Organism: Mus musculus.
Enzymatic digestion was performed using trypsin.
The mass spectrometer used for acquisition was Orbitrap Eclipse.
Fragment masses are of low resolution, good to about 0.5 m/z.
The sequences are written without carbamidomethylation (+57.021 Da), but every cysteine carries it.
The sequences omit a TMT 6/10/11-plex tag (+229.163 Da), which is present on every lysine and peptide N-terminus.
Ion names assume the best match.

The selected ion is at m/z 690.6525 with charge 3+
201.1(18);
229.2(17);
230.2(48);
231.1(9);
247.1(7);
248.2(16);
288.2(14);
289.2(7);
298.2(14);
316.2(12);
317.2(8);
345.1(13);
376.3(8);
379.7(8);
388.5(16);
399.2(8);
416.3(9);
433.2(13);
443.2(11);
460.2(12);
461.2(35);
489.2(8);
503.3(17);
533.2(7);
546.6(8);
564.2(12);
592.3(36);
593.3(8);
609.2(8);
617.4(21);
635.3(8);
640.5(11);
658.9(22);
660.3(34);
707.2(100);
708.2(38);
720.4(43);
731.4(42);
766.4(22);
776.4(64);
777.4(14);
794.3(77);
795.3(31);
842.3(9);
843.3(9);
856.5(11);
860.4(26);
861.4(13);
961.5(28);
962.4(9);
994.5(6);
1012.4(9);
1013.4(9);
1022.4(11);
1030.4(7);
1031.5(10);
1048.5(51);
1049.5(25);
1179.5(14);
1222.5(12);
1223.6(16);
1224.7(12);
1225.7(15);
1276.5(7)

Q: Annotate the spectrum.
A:
y2: 288.2
y3: 416.3
y4: 503.3
y5: 617.4
y6: 731.4
y7: 860.4
y8: 961.5
y9: 1048.5
y10: 1179.5
y11: 1276.5
b3: 461.2
b4: 592.3
b5: 707.2
b6: 794.3
b8: 1022.4
y9-H2O: 1030.4
y9-NH3: 1031.5
b3-H2O: 443.2
b6-H2O: 776.4
a6: 766.4
a8: 994.5
b4 13C: 593.3
b5 13C: 708.2
b6-H2O 13C: 777.4
b6 13C: 795.3
y7 13C: 861.4
y8 13C: 962.4
y9 13C: 1049.5

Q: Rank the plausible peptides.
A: SGSMDSPMSTENNSQLR 99%

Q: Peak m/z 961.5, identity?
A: mz=961.5; ion=y8; description=the last 8 residues (TENNSQLR), charge 1+